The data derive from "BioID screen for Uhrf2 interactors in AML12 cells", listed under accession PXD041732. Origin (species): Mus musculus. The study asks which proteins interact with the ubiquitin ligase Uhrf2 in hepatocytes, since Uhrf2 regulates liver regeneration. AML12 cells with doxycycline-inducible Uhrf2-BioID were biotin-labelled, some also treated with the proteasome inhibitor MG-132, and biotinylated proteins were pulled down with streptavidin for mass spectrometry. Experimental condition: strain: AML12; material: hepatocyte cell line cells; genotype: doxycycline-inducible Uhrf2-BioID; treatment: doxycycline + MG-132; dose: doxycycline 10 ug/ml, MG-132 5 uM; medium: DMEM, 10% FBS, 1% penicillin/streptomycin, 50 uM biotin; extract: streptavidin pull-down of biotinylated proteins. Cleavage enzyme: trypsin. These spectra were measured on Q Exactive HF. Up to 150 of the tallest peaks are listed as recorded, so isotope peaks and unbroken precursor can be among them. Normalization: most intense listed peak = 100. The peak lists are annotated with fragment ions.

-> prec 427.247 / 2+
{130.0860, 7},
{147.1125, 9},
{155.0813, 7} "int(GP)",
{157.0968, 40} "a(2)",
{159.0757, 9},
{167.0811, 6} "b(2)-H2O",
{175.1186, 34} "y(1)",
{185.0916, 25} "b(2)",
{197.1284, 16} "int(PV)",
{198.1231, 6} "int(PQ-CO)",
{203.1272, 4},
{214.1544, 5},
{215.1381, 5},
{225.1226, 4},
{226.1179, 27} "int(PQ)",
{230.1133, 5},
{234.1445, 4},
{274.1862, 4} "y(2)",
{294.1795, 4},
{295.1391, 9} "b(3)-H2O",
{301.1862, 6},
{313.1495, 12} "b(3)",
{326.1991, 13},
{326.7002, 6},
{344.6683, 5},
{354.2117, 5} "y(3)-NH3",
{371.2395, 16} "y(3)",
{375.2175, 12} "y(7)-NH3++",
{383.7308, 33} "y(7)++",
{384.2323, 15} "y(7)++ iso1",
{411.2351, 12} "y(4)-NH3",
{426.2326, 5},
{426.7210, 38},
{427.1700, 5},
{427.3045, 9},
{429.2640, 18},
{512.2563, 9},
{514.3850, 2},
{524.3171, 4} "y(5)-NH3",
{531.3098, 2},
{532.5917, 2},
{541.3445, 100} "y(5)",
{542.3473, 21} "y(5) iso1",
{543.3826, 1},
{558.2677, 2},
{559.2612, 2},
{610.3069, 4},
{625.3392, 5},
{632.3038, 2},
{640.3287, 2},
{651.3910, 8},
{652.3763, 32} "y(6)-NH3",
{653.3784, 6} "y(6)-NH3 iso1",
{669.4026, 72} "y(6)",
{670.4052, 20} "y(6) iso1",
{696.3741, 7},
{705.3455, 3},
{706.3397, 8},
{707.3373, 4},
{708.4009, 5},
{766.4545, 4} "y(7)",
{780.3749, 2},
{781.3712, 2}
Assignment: SPQLGPVR
How sure: 0.99
Lower-ranked matches: none close
PTMs: none
Formula: C37H64N12O11
Monoisotopic mass: 852.4818 Da
Backbone bonds with an ion: 6 of 7
Protein match: Proliferation marker protein Ki-67 (Mki67, E9PVX6)
Observed mass: 852.479 Da
Residues the ladder does not order: L4-G5